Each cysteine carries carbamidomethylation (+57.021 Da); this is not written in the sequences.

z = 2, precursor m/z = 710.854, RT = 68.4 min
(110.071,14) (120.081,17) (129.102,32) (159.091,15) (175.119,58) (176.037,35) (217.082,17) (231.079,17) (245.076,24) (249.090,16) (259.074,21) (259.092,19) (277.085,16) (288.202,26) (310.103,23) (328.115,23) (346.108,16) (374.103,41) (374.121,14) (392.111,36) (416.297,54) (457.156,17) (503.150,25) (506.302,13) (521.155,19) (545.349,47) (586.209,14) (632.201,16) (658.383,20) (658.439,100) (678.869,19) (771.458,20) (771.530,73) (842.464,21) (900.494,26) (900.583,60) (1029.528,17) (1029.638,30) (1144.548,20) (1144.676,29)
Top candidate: [+42.0106]-M[+15.9949]SDEEILEKLR, probability 0.99
Chemical formula: C59H101N15O23S
Intensity explained: 31%
From protein: Serine/threonine-protein kinase PAK 1 (PAK1, Q13153)
Location: 248-258
Species: Homo sapiens
Neutral mass: 1419.693 Da
Order taken from the database: M1-S2, E5-E8
Explained peaks: 175.119 y_1 | 288.202 y_2 | 416.297 y_3 | 277.085 b_2 | 392.111 b_3 | 521.155 b_4 | 259.074 b_2-H2O | 328.115 b_3-CH4SO | 374.103 b_3-H2O | 457.156 b_4-CH4SO | 249.090 a_2 | 374.121 internal-DEE

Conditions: Organism of origin: Homo sapiens. Sample details: clinical group: histologically normal; time: adult; material: frontal cortex; extract: basic reversed-phase peptide fractionation; method: basic reversed-phase fractionation, LTQ Orbitrap Elite; fraction: 21. Digestion of the proteins employed trypsin. Fragmented using HCD.